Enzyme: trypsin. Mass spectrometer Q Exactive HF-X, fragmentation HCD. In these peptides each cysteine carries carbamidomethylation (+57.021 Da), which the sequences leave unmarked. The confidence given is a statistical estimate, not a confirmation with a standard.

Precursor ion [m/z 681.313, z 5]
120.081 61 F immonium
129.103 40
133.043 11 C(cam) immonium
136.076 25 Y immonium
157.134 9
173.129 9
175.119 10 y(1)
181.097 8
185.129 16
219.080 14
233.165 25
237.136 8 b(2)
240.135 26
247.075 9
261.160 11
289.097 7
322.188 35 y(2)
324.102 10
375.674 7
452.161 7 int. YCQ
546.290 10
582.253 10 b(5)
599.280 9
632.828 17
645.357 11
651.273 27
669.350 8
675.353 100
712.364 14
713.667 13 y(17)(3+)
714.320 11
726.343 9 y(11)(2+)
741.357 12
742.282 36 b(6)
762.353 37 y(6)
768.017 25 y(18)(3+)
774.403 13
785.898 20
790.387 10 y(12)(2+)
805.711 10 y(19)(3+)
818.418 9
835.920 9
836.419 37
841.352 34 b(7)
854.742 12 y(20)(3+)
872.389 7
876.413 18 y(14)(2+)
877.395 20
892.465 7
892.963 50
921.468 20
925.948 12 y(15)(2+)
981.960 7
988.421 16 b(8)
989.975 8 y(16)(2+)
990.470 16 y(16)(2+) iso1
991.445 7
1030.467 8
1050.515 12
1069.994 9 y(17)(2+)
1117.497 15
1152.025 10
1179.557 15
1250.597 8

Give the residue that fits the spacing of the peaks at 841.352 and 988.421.
Observed difference: 147.069. Matching residue: phenylalanine (F). Residue mass: 147.068.

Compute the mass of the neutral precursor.
3401.529 Da = 5 × (m/z − 1.00728).

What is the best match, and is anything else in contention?
HVTEDCVFIYCQVGDKPYWKDPNNDFR
How sure: 0.99

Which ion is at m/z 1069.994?
The peak at m/z 1069.994 belongs to y(17)(2+), i.e. the last 17 residues (CQVGDKPYWKDPNNDFR), charge 2+.